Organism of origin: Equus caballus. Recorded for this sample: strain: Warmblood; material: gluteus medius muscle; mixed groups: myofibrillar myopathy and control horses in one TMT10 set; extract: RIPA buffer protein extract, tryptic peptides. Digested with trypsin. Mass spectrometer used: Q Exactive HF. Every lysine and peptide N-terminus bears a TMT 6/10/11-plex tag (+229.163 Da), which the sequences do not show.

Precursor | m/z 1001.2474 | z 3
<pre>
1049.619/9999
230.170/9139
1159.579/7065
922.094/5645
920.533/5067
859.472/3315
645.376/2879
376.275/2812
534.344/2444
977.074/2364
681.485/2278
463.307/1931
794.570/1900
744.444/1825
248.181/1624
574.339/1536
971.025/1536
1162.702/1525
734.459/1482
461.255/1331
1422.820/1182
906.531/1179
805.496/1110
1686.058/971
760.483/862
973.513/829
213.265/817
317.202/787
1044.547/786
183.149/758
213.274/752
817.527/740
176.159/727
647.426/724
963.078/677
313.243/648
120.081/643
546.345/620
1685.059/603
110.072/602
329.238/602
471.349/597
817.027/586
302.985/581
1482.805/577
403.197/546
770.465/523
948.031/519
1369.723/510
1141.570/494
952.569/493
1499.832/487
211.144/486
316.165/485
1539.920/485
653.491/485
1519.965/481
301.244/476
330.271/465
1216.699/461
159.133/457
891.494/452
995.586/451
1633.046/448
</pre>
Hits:
- SGSLAVDNADPILKIPFASIASK 99%
Mods: only the fixed ones
Monoisotopic mass: 3000.7468 Da
Precursor error: -8.8 ppm
Share of listed intensity explained: 82%
Bond coverage: 20 of 22
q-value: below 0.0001
Protein: Glycogen debranching enzyme (AGL, A8BQB4)
Taxon: Equus caballus
Precursor neutral mass: 3000.720 Da
Fragment matches:
* 1049.619 = y8
* 230.170 = cleaved tag
* 1159.579 = b10
* 922.094 = y13++
* 920.533 = b14++
* 859.472 = b7
* 645.376 = b5
* 376.275 = y1
* 534.344 = y3
* 977.074 = b15++
* 681.485 = int(PILK)
* 463.307 = y2
* 794.570 = int(PILKI)
* 744.444 = b6
* 574.339 = b4
* 1162.702 = y9
* 734.459 = y5
* 461.255 = b3
* 805.496 = y6
* 760.483 = y10++
* 973.513 = b8
* 317.202 = b1
* 1044.547 = b9
* 183.149 = int(PI-CO)
* 817.527 = y11++ isotope
* 647.426 = y4
* 120.081 = imm(F)
* 546.345 = a4
* 471.349 = int(LK)
* 817.027 = y11++
* 1482.805 = b13
* 403.197 = int(PFAS)
* 1369.723 = b12
* 1141.570 = b10-H2O
* 952.569 = y7
* 211.144 = int(PI)
* 316.165 = int(PFA)
* 1519.965 = y10
* 995.586 = precursor-NH3+++
* 1633.046 = y11